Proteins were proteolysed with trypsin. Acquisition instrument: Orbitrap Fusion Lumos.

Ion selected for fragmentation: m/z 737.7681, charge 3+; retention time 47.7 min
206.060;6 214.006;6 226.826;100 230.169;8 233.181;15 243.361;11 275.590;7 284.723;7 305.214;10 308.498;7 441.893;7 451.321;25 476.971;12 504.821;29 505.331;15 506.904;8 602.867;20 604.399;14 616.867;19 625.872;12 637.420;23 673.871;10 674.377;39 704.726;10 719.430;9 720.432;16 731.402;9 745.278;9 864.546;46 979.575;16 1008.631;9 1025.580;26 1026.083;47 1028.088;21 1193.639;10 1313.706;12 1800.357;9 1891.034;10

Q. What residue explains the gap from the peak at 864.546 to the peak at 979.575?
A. That is a gap of 115.029, so it matches asparagine (N) with deamidation (residue mass 115.027).

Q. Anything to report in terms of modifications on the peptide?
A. Yes, it bears a TMTpro tag on the N-terminus, a TMTpro tag on K1, deamidation on N7 and a TMTpro tag on K13.

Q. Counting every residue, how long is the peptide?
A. The peptide is 13 residues long.

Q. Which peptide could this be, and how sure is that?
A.
1) [TMTpro]-K[TMTpro]VGDSHN[Deamidated]GGISVK[TMTpro] | 99%

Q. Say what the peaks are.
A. 451.321 (y1+) | 637.420 (y3+) | 864.546 (y6+) | 979.575 (y7+) | 1008.631 (b4+) | 504.821 (b4++) | 616.867 (b6++) | 674.377 (b7++) | 731.402 (b9++) | 305.214 (whole tag)

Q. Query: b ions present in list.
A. b4, b6, b7 and b9.

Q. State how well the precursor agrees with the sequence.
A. Theoretical m/z = 737.7686, thus error = -0.7 ppm.

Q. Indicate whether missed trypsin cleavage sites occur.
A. 1 altogether: after K1.